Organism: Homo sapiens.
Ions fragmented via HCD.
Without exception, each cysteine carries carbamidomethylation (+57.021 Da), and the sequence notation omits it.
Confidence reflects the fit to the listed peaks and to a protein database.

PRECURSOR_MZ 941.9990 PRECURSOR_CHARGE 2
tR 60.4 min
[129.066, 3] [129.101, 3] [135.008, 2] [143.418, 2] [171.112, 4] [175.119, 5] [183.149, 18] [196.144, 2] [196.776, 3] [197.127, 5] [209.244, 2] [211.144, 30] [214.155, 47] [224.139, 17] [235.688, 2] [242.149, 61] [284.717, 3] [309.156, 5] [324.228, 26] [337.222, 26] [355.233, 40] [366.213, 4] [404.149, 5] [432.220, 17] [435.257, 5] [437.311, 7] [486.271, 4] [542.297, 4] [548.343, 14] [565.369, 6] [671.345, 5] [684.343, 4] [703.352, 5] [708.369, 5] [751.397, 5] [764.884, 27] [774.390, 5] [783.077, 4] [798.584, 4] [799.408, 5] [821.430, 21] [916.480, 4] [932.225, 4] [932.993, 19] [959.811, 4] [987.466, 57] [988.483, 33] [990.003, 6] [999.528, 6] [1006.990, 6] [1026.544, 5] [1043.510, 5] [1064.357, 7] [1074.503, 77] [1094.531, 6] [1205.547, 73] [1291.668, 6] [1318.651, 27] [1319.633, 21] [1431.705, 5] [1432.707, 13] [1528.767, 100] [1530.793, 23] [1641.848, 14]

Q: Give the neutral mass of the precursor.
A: The value is 1881.983 Da, the product of (m/z − 1.00728) and 2.

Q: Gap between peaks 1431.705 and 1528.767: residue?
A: For a gap of 97.062, the match is proline (P), with residue mass 97.053.

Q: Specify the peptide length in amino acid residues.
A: It contains 16 residues.

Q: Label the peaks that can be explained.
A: 175.119 is y_1, 183.149 is int. LP-CO, 211.144 is int. LP, 214.155 is a_2, 224.139 is b_2-H2O, 242.149 is b_2, 324.228 is int. ILP, 337.222 is b_3-H2O, 355.233 is b_3, 432.220 is y_3, 435.257 is b_4-NH3, 437.311 is int. ILPL, 542.297 is int. PLLMS, 548.343 is b_5-NH3, 565.369 is b_5, 764.884 is y_13^2, 821.430 is y_14^2, 932.993 is parent-H2O^2, 987.466 is y_8, 1074.503 is y_9, 1205.547 is y_10, 1431.705 is y_12, 1528.767 is y_13, 1641.848 is y_14

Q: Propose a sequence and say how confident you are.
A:
  QILPLLMSPTLEDQER, confident

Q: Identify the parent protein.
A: Splicing factor 3B subunit 1 (SF3B1, O75533), residues 534 to 549.

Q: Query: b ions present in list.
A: b2, b3 and b5.